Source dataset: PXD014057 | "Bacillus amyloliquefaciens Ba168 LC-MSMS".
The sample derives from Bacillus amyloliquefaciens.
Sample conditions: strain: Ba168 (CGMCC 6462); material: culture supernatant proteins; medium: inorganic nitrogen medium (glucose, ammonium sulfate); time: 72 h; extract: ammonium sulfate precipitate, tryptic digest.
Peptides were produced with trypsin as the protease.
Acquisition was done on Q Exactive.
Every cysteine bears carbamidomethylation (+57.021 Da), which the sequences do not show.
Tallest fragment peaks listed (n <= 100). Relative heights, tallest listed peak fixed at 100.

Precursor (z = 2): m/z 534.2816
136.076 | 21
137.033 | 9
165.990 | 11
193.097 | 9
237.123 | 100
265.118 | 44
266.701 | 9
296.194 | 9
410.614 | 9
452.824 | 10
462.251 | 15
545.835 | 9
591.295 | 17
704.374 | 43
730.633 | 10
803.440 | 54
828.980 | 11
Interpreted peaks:
  136.076 immonium Y
  237.123 a_2+
  265.118 b_2+
  462.251 y_4+
  591.295 y_5+
  704.374 y_6+
  803.440 y_7+
Top hit: TYVIEVMGR, confident, 99%
Mods: none
Theoretical neutral mass: 1066.5481 Da
Precursor error: +0.5 ppm
Intensity explained: 76%
Backbone bonds with an ion: 4 of 8
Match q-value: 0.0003
Protein match: ATP-dependent 6-phosphofructokinase (pfkA, A0AAP3YC45)
Protein positions: 163-171
Protein's organism: Bacillus amyloliquefaciens
Observed mass: 1066.549 Da